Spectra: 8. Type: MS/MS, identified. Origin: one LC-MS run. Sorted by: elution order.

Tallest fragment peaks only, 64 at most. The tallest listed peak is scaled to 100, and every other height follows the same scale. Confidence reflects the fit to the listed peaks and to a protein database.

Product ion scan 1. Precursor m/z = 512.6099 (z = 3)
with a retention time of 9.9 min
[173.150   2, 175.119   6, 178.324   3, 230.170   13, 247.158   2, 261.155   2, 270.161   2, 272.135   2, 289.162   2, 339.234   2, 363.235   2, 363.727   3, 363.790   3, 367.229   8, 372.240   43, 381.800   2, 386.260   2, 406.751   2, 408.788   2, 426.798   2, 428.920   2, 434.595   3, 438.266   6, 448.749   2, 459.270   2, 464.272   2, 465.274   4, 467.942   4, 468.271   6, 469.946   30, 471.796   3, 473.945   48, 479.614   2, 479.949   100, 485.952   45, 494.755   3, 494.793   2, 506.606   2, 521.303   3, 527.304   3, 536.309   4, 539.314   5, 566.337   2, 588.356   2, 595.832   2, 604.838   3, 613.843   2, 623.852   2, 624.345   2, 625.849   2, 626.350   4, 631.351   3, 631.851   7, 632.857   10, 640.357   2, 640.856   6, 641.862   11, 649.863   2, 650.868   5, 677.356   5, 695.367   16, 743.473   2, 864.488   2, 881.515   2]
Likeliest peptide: [+229.1629]-HATSS[+79.9663]PK[+229.1629]NR
Certainty: 99%
Alternatives: none close
Explained peaks: parent-H3PO4+++ at 479.949, y4++ at 372.240, b5-H3PO4 at 695.367, whole tag at 230.170, b1 at 367.229, b2 at 438.266, y1 at 175.119, b3 at 539.314, y8-H3PO4++ at 536.309, b4 at 626.350, y4-NH3++ at 363.727, b3-H2O at 521.303, b3++ at 270.161, a1 at 339.234, parent-H2O+++ at 506.606, y2-NH3 at 272.135, y2 at 289.162, y5-H3PO4++ at 406.751, y4 at 743.473, b3-H2O++ at 261.155

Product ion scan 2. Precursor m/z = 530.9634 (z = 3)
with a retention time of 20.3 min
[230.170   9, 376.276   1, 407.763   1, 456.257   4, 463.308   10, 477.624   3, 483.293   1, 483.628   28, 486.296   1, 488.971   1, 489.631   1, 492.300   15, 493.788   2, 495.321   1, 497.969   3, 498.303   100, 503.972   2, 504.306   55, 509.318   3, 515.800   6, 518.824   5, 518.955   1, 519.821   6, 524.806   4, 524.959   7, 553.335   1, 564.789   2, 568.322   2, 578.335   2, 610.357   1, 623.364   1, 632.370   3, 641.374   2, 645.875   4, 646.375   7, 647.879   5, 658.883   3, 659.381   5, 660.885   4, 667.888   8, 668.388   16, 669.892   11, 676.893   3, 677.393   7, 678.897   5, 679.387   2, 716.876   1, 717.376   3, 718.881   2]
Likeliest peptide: [+229.1629]-GTS[+79.9663]K[+229.1629]TDSK[+229.1629]
Certainty: 90%
Alternatives: [+229.1629]-GT[+79.9663]SK[+229.1629]TDSK[+229.1629] (10%)
Explained peaks (first sequence): parent-H3PO4+++ at 498.303, y2 at 463.308, whole tag at 230.170, parent-H2O+++ at 524.959, b6-H3PO4++ at 515.800, y5++ at 518.824, y4 at 679.387, y3 at 578.335, b6++ at 564.789, y1 at 376.276, b4-H3PO4++ at 407.763, y6-H3PO4++ at 553.335

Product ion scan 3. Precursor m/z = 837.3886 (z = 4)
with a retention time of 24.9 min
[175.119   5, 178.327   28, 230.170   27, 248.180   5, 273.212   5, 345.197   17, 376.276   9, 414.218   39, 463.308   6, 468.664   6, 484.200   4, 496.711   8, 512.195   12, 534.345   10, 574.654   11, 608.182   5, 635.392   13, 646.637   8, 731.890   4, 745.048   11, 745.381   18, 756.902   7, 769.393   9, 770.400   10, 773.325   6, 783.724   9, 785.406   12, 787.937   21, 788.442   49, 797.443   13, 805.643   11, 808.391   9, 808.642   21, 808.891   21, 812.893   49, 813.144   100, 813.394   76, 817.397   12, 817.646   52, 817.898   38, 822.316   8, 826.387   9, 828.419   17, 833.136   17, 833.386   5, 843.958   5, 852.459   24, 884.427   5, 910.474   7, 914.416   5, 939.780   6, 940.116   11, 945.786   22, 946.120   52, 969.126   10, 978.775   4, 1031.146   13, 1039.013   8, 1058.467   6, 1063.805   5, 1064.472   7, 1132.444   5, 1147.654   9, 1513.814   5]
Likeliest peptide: [+229.1629]-DS[+79.9663]PSSSEDREEDEPSSRPVTSQTASK[+229.1629]
Certainty: 99%
Alternatives: none close
Explained peaks: parent-H3PO4++++ M+1 at 813.144, parent-H3PO4++++ M+2 at 813.394, y24+++ M+1 at 946.120, parent-H3PO4++++ at 812.893, b2-H3PO4 at 414.218, whole tag at 230.170, y14++ at 852.459, y24+++ at 945.786, y13++ at 787.937, y18+++ M+1 at 745.381, parent-NH3++++ at 833.136, b1 at 345.197, y4 at 635.392, b2 at 512.195, y18+++ at 745.048, y3 at 534.345, y9 at 1147.654, y1 at 376.276, b12++ at 822.316, y17++ at 1039.013, y2 at 463.308, b12-H3PO4++ at 773.325, parent-NH3++++ M+1 at 833.386, y22+++ at 884.427, a2 at 484.200

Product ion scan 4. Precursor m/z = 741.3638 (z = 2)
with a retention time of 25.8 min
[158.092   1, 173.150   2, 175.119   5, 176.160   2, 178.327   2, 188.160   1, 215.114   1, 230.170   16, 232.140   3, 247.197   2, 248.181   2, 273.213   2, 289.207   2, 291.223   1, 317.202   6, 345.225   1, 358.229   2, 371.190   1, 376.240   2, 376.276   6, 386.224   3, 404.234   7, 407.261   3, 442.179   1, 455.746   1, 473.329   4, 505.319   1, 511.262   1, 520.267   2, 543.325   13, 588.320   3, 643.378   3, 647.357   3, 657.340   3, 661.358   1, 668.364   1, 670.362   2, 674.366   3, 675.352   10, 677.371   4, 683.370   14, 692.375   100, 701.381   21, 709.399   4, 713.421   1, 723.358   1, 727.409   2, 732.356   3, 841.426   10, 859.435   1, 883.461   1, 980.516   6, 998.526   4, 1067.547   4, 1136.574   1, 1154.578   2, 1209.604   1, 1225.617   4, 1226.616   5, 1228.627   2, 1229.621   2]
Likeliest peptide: [+229.1629]-SSPSSPS[+79.9663]PTLGR
Certainty: 85%
Alternatives: [+229.1629]-SSPSS[+79.9663]PSPTLGR (10%)
Explained peaks (first sequence): parent-H3PO4++ at 692.375, whole tag at 230.170, y5 at 543.325, b7-H3PO4 at 841.426, b5 at 675.352, b2 at 404.234, b1 at 317.202, y10-H3PO4 at 980.516, y1 at 175.119, y7-H3PO4 at 709.399, y11-H3PO4 at 1067.547, b2-H2O at 386.224, y2 at 232.140, a5 at 647.357, parent-H2O++ at 732.356, b5-H2O at 657.340, b4 at 588.320, a2 at 376.240, a1 at 289.207, y3 at 345.225, y1-NH3 at 158.092, y9-H3PO4 at 883.461, y2-NH3 at 215.114

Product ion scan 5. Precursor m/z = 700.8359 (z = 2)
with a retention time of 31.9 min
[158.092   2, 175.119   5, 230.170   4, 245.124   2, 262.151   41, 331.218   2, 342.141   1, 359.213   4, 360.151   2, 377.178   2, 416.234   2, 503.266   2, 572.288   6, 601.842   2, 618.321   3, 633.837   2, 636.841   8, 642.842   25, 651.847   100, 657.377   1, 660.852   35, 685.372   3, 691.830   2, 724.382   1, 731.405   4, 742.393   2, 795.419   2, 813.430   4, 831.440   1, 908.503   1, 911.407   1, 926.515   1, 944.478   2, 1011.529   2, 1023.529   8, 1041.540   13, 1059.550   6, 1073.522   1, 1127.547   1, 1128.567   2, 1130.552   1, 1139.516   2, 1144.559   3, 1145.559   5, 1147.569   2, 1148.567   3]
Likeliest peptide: [+229.1629]-EGSS[+79.9663]IGAIDSR
Certainty: 98%
Alternatives: none close
Explained peaks: parent-H3PO4++ at 651.847, y2 at 262.151, b9-H3PO4 at 1041.540, b4-H3PO4 at 572.288, y1 at 175.119, whole tag at 230.170, y7 at 731.405, b1 at 359.213, b7-H3PO4 at 813.430, b5-H3PO4 at 685.372, y6 at 618.321, y10-H3PO4 at 944.478, b9 at 1139.516, y2-NH3 at 245.124, b6-H3PO4 at 742.393, parent-H2O++ at 691.830, b3 at 503.266, a1 at 331.218, b10-H3PO4 at 1128.567, y1-NH3 at 158.092, b2 at 416.234, y3-NH3 at 360.151, y3 at 377.178, b7 at 911.407, b8-H3PO4 at 926.515

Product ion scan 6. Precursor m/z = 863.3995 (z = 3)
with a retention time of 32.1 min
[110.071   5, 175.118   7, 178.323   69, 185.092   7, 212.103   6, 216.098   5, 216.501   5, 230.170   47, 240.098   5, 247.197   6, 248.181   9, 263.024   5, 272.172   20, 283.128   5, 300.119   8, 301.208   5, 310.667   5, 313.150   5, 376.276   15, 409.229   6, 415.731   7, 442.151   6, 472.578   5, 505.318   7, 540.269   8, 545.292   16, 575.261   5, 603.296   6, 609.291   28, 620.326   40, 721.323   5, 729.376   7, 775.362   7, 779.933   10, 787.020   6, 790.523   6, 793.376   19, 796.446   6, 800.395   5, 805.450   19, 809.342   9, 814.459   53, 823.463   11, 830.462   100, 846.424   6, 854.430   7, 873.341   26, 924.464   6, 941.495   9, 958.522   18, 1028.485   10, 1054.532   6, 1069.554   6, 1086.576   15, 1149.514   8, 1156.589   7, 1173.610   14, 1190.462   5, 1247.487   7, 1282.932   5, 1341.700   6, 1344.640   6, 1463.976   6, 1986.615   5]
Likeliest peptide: [+229.1629]-M[+15.9949]YS[+79.9663]PSPSDGPASQQPLPNHPR
Certainty: 98%
Alternatives: none close
Explained peaks: y7 at 830.462, whole tag at 230.170, y5 at 620.326, b3-H3PO4 at 609.291, b5-H2O at 873.341, y2 at 272.172, b5-H3PO4 at 793.376, y8 at 958.522, y9 at 1086.576, y10 at 1173.610, y8-NH3 at 941.495, b9-H3PO4 at 1149.514, b2 at 540.269, int PSD at 300.119, y10-NH3 at 1156.589, y1 at 175.118, b9 at 1247.487, int PS at 185.092, y7++ at 415.731, y3 at 409.229, y12 at 1341.700, y9-NH3 at 1069.554, y5-NH3 at 603.296, int PN at 212.103, imm. H at 110.071, b8 at 1190.462, y5++ at 310.667, int GPAS at 313.150, int SQ at 216.098

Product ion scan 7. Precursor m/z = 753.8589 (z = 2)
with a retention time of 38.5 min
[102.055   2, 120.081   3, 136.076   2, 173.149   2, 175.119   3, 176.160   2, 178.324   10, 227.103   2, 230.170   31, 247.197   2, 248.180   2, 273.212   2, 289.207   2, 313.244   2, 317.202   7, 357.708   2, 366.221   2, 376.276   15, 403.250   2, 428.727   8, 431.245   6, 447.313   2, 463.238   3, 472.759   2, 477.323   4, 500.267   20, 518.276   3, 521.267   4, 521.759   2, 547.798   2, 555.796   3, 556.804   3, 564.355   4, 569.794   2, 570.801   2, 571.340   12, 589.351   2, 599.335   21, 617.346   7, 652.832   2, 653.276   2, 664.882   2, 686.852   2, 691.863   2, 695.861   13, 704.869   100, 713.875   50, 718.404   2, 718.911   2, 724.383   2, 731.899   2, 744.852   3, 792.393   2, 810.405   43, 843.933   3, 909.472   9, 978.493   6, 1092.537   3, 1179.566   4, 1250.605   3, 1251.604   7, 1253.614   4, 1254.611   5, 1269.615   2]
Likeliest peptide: [+229.1629]-SNS[+79.9663]VPC[+45.9877]STK[+229.1629]
Certainty: 99%
Alternatives: none close
Explained peaks: parent-H3PO4++ at 704.869, y5 at 810.405, whole tag at 230.170, b4-H3PO4 at 599.335, b3-H3PO4 at 500.267, y1 at 376.276, y6 at 909.472, b1 at 317.202, b2 at 431.245, y7-H3PO4 at 978.493, y3 at 564.355, y2 at 477.323, parent-H2O++ at 744.852, y8-H3PO4 at 1092.537, a2 at 403.250, a1 at 289.207, y5-H2O at 792.393

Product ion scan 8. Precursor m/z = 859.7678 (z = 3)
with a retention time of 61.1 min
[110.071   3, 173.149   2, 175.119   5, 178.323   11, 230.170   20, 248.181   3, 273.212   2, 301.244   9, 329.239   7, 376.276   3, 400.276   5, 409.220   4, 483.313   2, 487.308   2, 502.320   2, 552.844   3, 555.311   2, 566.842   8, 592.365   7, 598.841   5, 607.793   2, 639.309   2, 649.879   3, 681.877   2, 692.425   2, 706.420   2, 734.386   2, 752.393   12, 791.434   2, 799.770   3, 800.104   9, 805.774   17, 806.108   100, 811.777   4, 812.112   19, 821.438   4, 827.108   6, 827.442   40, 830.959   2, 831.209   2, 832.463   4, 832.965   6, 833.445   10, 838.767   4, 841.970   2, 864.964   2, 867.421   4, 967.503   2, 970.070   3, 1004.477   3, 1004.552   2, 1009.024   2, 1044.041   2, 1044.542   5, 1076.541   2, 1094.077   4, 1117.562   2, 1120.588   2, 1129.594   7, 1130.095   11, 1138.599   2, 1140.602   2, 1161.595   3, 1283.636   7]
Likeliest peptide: [+229.1629]-VAM[+15.9949]YK[+229.1629]EPS[+79.9663]LHDLTEFSR
Certainty: 99%
Alternatives: none close
Explained peaks: whole tag at 230.170, y6 at 752.393, a1 at 301.244, b1 at 329.239, y11-H3PO4 at 1283.636, parent-H3PO4+++ at 827.108, b2 at 400.276, y1 at 175.119, b6++ at 598.841, y3 at 409.220, y7 at 867.421, imm. H at 110.071, y8 at 1004.477, y9 at 1117.562, y5 at 639.309, b3-CH4SO at 483.313, y6-H2O at 734.386, b8-H3PO4++ at 681.877

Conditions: Derived from Mus musculus. Sample details: strain: C57BL/6J; material: quadriceps muscle; extract: TiO2 phosphopeptide enrichment (acetyl-lysine flow-through); sex: male; mixed groups: young, aged, aged + Corylin, pooled reference. Digestion of the proteins employed trypsin. What were the spectra measured on? Orbitrap Fusion Lumos.